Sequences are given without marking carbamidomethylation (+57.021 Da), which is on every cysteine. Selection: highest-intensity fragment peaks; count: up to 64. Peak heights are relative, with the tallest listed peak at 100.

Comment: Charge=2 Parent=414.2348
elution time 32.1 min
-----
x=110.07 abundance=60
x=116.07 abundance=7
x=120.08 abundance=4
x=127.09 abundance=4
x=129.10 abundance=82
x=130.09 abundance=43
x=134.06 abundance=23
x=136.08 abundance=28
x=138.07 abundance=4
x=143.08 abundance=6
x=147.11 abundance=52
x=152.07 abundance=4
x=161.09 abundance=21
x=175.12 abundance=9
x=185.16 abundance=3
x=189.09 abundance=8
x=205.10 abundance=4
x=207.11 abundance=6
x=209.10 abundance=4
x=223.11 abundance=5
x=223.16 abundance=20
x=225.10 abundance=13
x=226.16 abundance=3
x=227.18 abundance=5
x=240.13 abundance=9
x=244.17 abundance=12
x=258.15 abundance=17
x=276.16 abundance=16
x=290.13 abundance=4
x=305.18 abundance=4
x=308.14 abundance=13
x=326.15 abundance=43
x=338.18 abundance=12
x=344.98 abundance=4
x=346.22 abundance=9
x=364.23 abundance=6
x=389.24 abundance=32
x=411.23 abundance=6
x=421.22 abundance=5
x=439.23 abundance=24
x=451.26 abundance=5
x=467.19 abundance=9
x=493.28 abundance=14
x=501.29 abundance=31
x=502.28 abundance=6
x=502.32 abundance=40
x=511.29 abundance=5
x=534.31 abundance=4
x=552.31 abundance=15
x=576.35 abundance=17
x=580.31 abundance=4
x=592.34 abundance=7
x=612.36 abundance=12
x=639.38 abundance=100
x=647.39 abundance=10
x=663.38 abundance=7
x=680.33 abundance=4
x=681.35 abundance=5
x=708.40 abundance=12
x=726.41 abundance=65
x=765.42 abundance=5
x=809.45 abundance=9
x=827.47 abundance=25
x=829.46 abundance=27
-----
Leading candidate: TSHILEK
Match probability: 0.99
Chemical formula: C36H62N10O12
Theoretical neutral mass: 826.4549 Da
Intensity explained: 68%
Peptide ends: one end was not made by the enzyme
Order not fixed by the main ion series: none
Annotated peaks:
-----
x=110.07 abundance=60 ann=imm. H
x=116.07 abundance=7 ann=unassigned
x=120.08 abundance=4 ann=unassigned
x=127.09 abundance=4 ann=unassigned
x=129.10 abundance=82 ann=y1-H2O+
x=130.09 abundance=43 ann=y1-NH3+
x=134.06 abundance=23 ann=unassigned
x=136.08 abundance=28 ann=unassigned
x=138.07 abundance=4 ann=unassigned
x=143.08 abundance=6 ann=unassigned
x=147.11 abundance=52 ann=y1+
x=152.07 abundance=4 ann=unassigned
x=161.09 abundance=21 ann=a2+
x=175.12 abundance=9 ann=unassigned
x=185.16 abundance=3 ann=unassigned
x=189.09 abundance=8 ann=b2+
x=205.10 abundance=4 ann=unassigned
x=207.11 abundance=6 ann=unassigned
x=209.10 abundance=4 ann=unassigned
x=223.11 abundance=5 ann=unassigned
x=223.16 abundance=20 ann=unassigned
x=225.10 abundance=13 ann=int(SH)
x=226.16 abundance=3 ann=unassigned
x=227.18 abundance=5 ann=int(IL)
x=240.13 abundance=9 ann=unassigned
x=244.17 abundance=12 ann=unassigned
x=258.15 abundance=17 ann=y2-H2O+
x=276.16 abundance=16 ann=y2+
x=290.13 abundance=4 ann=unassigned
x=305.18 abundance=4 ann=unassigned
x=308.14 abundance=13 ann=b3-H2O+
x=326.15 abundance=43 ann=b3+
x=338.18 abundance=12 ann=int(SHI)
x=344.98 abundance=4 ann=unassigned
x=346.22 abundance=9 ann=unassigned
x=364.23 abundance=6 ann=int(HIL)
x=389.24 abundance=32 ann=y3+
x=411.23 abundance=6 ann=a4+
x=421.22 abundance=5 ann=b4-H2O+
x=439.23 abundance=24 ann=b4+
x=451.26 abundance=5 ann=int(SHIL)
x=467.19 abundance=9 ann=unassigned
x=493.28 abundance=14 ann=int(HILE)
x=501.29 abundance=31 ann=unassigned
x=502.28 abundance=6 ann=unassigned
x=502.32 abundance=40 ann=y4+
x=511.29 abundance=5 ann=unassigned
x=534.31 abundance=4 ann=b5-H2O+
x=552.31 abundance=15 ann=b5+
x=576.35 abundance=17 ann=unassigned
x=580.31 abundance=4 ann=unassigned
x=592.34 abundance=7 ann=unassigned
x=612.36 abundance=12 ann=unassigned
x=639.38 abundance=100 ann=y5+
x=647.39 abundance=10 ann=unassigned
x=663.38 abundance=7 ann=unassigned
x=680.33 abundance=4 ann=unassigned
x=681.35 abundance=5 ann=b6+
x=708.40 abundance=12 ann=unassigned
x=726.41 abundance=65 ann=y6+
x=765.42 abundance=5 ann=unassigned
x=809.45 abundance=9 ann=unassigned
x=827.47 abundance=25 ann=prec+
x=829.46 abundance=27 ann=unassigned
-----

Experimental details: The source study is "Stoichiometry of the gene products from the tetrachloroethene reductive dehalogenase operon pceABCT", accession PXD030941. Digestion: trypsin. What were the spectra measured on? Orbitrap Exploris 480.